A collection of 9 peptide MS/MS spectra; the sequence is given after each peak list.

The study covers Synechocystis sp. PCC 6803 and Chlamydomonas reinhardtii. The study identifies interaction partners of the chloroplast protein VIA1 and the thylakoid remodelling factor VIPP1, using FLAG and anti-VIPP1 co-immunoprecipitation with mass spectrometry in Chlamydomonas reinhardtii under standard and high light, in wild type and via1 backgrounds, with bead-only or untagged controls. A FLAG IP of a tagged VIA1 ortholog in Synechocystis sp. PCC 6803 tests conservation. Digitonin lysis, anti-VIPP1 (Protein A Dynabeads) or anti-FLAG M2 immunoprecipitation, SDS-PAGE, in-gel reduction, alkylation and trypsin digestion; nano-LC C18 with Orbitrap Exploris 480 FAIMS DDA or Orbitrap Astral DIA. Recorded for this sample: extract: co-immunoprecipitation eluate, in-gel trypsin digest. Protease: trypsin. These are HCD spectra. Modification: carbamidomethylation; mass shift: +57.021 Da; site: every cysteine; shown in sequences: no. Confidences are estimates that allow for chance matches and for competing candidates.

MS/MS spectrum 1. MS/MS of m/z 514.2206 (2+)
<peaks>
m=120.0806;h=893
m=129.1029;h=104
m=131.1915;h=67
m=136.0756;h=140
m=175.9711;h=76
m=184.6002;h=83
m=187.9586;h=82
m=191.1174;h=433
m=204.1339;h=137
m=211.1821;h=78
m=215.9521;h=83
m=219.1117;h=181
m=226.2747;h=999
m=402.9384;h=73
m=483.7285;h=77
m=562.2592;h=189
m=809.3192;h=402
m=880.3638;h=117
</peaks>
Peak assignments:
mz,ion
120.0806,Imm-F
191.1174,a2
809.3192,y7
562.2592,y5
219.1117,b2
204.1339,y2
880.3638,y8
129.1029,y1-H2O
Top hit: FASCGWDGK (confidence 0.99)

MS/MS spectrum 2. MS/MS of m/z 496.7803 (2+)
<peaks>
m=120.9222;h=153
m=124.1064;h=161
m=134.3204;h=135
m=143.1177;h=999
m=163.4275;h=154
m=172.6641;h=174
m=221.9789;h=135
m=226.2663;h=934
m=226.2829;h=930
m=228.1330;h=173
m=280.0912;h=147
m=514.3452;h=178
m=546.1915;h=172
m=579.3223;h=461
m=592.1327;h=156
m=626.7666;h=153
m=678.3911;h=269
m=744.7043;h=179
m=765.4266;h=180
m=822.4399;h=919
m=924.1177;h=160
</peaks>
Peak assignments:
mz,ion
143.1177,a2
822.4399,y8
579.3223,y5
678.3911,y6
765.4266,y7
228.1330,b3
Top hit: GIGSVGFLSR (confidence 0.90)

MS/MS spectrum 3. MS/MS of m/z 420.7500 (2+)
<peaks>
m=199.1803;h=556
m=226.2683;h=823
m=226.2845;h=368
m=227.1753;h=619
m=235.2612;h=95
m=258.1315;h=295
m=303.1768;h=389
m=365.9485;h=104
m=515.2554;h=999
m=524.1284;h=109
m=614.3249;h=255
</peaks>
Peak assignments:
mz,ion
515.2554,y5
227.1753,b2
199.1803,a2
303.1768,y3
258.1315,y5^2
614.3249,y6
Top hit: LLVPDGAR (confidence 0.90)

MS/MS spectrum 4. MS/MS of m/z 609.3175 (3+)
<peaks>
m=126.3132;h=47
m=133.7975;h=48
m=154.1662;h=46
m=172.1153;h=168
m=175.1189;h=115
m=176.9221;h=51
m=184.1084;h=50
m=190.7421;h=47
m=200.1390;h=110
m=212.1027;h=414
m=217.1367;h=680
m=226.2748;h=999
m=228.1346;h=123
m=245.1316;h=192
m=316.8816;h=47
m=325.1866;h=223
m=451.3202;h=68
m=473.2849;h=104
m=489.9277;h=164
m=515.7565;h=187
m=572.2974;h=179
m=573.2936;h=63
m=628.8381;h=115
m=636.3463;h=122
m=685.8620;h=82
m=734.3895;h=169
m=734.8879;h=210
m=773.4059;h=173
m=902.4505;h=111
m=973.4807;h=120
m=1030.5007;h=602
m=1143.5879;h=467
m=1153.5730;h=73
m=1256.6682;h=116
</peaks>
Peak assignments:
mz,ion
217.1367,a2
1030.5007,y9
1143.5879,y10
212.1027,int. NP
325.1866,int. LNP
734.8879,y13^2 iso1
245.1316,b2
515.7565,y9^2
572.2974,y10^2
773.4059,y6
734.3895,y13^2
489.9277,y13^3
228.1346,int. LN
636.3463,y5
973.4807,y8
1256.6682,y11
175.1189,y1
628.8381,y11^2
902.4505,y7
200.1390,int. LN-CO
473.2849,y4
685.8620,y12^2
184.1084,int. NP-CO
Top hit: MLNPNIIGAEHYNIAR (confidence 0.99)

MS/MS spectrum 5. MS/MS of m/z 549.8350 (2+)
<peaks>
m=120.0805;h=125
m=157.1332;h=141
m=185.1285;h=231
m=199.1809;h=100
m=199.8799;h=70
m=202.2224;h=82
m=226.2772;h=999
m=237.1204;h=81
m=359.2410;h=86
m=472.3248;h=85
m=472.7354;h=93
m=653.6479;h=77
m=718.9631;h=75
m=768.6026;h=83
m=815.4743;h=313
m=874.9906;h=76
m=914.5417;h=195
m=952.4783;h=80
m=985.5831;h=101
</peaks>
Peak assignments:
mz,ion
815.4743,y7
185.1285,b2
914.5417,y8
157.1332,a2
985.5831,y9
359.2410,y3
472.3248,y4
Top hit: LAVNTQLLAR (confidence 0.99)

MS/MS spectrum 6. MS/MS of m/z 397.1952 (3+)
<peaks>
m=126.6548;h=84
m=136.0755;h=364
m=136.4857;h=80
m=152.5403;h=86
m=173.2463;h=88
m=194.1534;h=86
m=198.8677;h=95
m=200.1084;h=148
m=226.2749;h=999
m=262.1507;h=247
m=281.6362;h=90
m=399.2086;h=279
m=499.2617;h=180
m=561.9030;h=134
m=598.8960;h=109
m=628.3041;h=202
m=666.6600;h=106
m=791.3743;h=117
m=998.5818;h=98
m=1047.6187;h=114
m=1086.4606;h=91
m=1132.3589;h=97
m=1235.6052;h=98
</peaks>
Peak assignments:
mz,ion
136.0755,Imm-Y
399.2086,y3
262.1507,y2
628.3041,b5
499.2617,b4
200.1084,y3^2
791.3743,b6
281.6362,y4^2
Top hit: RVENEYHSR (confidence 0.99)

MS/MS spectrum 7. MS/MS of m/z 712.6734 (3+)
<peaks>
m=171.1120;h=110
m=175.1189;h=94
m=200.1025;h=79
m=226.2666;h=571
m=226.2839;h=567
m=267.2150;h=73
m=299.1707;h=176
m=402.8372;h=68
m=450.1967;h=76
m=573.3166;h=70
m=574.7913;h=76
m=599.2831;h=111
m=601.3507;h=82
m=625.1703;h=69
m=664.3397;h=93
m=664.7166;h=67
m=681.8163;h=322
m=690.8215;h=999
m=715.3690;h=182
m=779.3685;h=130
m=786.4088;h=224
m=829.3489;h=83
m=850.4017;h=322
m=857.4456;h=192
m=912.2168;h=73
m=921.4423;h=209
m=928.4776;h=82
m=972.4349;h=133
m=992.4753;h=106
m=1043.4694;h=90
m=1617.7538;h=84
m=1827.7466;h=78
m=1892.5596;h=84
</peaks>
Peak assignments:
mz,ion
850.4017,y8
786.4088,y8-CH4SO
921.4423,y9
857.4456,y9-CH4SO
715.3690,y7-CH4SO
299.1707,b3
972.4349,b10
779.3685,y7
171.1120,b2
992.4753,y10
175.1189,y1
664.3397,y6
1043.4694,b11
928.4776,y10-CH4SO
Top hit: VAQPM[Oxidation]SPSSAATAAADASM[Oxidation]LAR (confidence 0.90)

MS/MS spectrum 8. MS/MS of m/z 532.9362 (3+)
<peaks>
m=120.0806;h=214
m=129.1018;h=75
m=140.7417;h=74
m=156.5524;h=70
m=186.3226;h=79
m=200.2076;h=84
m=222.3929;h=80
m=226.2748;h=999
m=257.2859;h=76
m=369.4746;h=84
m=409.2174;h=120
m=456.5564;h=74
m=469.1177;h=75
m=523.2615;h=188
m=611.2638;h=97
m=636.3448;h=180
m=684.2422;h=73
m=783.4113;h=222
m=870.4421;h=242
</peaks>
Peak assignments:
mz,ion
870.4421,y7
783.4113,y6
120.0806,Imm-F
523.2615,y4
636.3448,y5
409.2174,y3
611.2638,b5-NH3
Top hit: QCKPNVSFLNFSR (confidence 0.90)

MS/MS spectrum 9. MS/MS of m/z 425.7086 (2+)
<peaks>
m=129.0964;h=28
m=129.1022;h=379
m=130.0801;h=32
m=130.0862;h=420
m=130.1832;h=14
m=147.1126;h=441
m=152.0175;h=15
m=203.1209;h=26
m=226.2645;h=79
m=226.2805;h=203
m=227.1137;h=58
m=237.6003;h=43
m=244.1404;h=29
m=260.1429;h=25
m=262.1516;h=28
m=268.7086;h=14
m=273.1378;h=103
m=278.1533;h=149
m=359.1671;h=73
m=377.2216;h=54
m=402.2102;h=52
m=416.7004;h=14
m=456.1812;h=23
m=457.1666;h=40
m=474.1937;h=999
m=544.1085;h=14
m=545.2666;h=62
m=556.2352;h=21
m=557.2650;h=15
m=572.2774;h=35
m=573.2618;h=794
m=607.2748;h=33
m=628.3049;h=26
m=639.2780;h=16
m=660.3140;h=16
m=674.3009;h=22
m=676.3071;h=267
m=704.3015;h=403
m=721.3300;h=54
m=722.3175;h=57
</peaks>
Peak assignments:
mz,ion
474.1937,b4
573.2618,b5
147.1126,y1
130.0862,y1-NH3
704.3015,b6
129.1022,y1-H2O
676.3071,a6
278.1533,y2
359.1671,b3
545.2666,a5
227.1137,b2-NH3
377.2216,y3
237.6003,b4^2
457.1666,b4-NH3
607.2748,y5
244.1404,b2
260.1429,y2-H2O
456.1812,b4-H2O
556.2352,b5-NH3
416.7004,precursor-H2O^2
Top hit: SRDDVMK (confidence 0.99)